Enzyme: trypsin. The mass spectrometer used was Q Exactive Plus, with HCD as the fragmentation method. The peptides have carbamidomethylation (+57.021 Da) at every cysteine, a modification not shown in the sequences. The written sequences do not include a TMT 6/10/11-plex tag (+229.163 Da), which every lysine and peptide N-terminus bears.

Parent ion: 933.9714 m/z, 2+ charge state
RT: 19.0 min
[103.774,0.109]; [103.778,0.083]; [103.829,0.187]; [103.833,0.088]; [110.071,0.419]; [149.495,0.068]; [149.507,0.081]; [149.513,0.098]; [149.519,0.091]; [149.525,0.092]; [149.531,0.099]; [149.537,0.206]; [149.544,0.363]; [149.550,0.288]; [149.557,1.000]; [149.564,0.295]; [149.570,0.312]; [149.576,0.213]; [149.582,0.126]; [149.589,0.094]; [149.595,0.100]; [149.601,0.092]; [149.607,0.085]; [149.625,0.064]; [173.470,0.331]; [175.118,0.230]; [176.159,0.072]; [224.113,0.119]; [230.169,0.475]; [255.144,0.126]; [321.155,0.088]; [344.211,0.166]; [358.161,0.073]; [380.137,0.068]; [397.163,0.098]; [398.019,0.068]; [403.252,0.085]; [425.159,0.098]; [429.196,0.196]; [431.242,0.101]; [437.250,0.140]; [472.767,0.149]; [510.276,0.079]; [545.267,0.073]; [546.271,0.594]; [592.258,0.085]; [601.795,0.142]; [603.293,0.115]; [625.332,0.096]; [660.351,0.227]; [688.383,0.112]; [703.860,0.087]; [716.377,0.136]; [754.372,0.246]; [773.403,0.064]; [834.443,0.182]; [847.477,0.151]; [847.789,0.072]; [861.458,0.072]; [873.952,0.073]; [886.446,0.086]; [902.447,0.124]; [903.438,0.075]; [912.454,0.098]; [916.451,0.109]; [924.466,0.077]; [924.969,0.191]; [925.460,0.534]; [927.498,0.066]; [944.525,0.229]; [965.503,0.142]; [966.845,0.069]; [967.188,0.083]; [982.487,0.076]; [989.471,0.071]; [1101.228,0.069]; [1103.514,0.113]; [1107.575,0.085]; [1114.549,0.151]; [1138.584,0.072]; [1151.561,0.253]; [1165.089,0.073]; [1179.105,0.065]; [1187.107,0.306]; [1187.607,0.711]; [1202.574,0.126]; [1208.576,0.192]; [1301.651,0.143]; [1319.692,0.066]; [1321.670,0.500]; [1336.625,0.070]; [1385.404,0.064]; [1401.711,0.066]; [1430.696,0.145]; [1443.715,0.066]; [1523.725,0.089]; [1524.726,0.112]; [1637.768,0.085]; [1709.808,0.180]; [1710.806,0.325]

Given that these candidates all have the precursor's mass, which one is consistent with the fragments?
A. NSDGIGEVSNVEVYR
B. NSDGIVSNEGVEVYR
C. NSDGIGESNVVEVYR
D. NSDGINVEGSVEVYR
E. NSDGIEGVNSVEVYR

C, that is, NSDGIGESNVVEVYR. Matched fragment ions of the b and y series: 16 for A, 13 for B, 18 for C, 13 for D and 15 for E.

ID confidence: almost certain
What each peak is: 546.271 is b3, 925.460 is prec-NH3++, 1321.670 is y12, 230.169 is cleaved tag, 1151.561 is y10, 175.118 is y1, 924.969 is prec-H2O++, 344.211 is b1, 1430.696 is b12, 1301.651 is b11, 965.503 is y8, 437.250 is y3, 716.377 is b5, 1202.574 is b10, 902.447 is b7, 603.293 is b4, 1103.514 is b9, 688.383 is a5, 1524.726 is y14 iso1, 431.242 is b2, 1523.725 is y14, 321.155 is y2-NH3, 403.252 is a2, 989.471 is b8, 773.403 is b6